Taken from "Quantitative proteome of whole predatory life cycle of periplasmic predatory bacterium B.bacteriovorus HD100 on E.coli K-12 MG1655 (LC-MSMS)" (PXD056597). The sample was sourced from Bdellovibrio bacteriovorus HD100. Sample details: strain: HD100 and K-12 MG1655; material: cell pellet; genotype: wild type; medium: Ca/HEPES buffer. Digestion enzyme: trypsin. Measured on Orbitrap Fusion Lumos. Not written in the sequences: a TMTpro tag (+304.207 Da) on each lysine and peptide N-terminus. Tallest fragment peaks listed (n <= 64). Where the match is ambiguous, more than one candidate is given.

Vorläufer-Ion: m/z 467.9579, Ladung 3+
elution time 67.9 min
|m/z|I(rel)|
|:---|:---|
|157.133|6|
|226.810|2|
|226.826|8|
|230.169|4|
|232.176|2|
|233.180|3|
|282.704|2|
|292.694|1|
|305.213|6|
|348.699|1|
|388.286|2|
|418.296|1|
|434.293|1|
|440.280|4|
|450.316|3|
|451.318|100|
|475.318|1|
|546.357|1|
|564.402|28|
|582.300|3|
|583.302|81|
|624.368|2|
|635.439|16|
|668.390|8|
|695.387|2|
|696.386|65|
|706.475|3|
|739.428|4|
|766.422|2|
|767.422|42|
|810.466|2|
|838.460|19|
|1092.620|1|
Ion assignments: 451.318 [y1 +K], 564.402 [y2 +I], 282.704 [y2++], 635.439 [y3 +A], 706.475 [y4 +A], 583.302 [b2 +YD], 696.386 [b3 +L], 767.422 [b4 +A], 838.460 [b5 +A], 434.293 [y1-NH3], 440.280 [a1], 668.390 [a3], 739.428 [a4], 810.466 [a5], 305.213 [cleaved tag]
Sequence: YDLAAIK
Confidence: confident, 99%
Modified residues: only the fixed ones
Intensity explained: 90%
Backbone bonds with an ion: 5 of 6
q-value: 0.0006
Source protein: Penicillin-binding protein 1A (mrcA, Q6MRC8)
Observed mass: 1400.852 Da
Stretches of unproven order: Y1-D2